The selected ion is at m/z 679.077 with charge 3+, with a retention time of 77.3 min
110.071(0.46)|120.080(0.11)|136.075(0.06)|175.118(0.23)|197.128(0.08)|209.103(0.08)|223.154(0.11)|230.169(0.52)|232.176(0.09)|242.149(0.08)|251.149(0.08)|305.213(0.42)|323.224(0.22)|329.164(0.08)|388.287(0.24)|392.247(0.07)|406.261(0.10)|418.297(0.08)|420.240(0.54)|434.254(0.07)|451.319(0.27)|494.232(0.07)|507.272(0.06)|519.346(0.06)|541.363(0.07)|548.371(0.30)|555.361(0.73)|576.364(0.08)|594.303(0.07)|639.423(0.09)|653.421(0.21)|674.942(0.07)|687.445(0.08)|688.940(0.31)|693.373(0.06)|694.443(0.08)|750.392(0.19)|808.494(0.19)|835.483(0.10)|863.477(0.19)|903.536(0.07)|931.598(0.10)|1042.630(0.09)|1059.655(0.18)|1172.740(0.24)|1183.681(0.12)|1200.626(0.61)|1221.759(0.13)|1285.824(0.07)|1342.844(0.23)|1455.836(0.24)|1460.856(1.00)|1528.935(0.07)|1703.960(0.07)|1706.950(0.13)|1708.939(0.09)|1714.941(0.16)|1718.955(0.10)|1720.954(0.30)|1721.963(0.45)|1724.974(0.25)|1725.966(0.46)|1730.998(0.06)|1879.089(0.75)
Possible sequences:
#1 (+304.21)-N(+0.98)SSVGLIQLNRPK(+304.21) - 0.99
Chemical formula: C77[13C]14H157N21[15N]4O26; Intensity explained: 27%; Backbone bonds with an ion: 10 of 12; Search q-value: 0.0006; Precursor neutral mass: 2034.209 Da; Stretches of unproven order: L9-R11
Fragment assignments:
whole tag 305.213
a1 392.247
b1 420.240
y1 451.319
b2 507.272
y2 548.371
b3 594.303
y3-NH3 687.445
b4 693.373
b5 750.392
y12 2+ 808.494
a6 835.483
b6 863.477
y5 931.598
y6-NH3 1042.630
y6 1059.655
y7 1172.740
y8 1285.824
y9 1342.844
y11 1528.935

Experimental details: organism=Mus musculus. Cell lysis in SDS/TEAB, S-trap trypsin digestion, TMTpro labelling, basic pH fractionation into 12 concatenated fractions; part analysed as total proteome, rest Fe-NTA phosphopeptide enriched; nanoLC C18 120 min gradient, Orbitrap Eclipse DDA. Sample conditions: material: chondrocytes; extract: total protein (unenriched); fraction: 12. Protein cleavage by trypsin.